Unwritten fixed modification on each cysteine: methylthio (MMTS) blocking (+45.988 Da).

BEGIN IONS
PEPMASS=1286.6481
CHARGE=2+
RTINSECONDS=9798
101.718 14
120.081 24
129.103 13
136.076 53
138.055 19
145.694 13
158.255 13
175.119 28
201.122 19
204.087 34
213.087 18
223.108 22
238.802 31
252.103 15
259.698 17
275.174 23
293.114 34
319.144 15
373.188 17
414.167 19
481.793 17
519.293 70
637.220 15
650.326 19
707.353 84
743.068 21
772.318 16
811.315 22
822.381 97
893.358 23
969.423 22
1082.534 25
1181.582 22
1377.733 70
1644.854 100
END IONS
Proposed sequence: SYYEQTGVGPLPVVLFN(deam)GMPFQK, probability 0.99
Bonds covered: 11 of 22
Precursor neutral mass: 2571.282 Da
Residues whose order the peaks leave open: S1-Y3, E4-T6, G7-V8, G9-L11, P12-V13, L15-F16, P20-F21, Q22-K23
Fragment annotation:
| m/z | ion |
|---|---|
| 275.174 | y2 |
| 519.293 | y4 |
| 650.326 | y5 |
| 707.353 | y6 |
| 822.381 | y7 |
| 1082.534 | y9 |
| 1181.582 | y10 |
| 1377.733 | y12 |
| 1644.854 | y15 |
| 414.167 | b3 |
| 772.318 | b6 |
| 129.103 | y1-H2O |
| 811.315 | b7-H2O |
| 223.108 | a2 |
| 293.114 | YE internal |
| 373.188 | PFQ internal |
| 120.081 | immonium F |
| 136.076 | immonium Y |

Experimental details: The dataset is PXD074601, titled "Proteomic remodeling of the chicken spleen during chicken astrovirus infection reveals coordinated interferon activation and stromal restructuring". Species: Gallus gallus. Conditions of this sample: strain: specific-pathogen-free White Leghorn; material: spleen; time: 4 days post-infection. The peptides result from digestion with trypsin. Analysis was carried out on Q Exactive.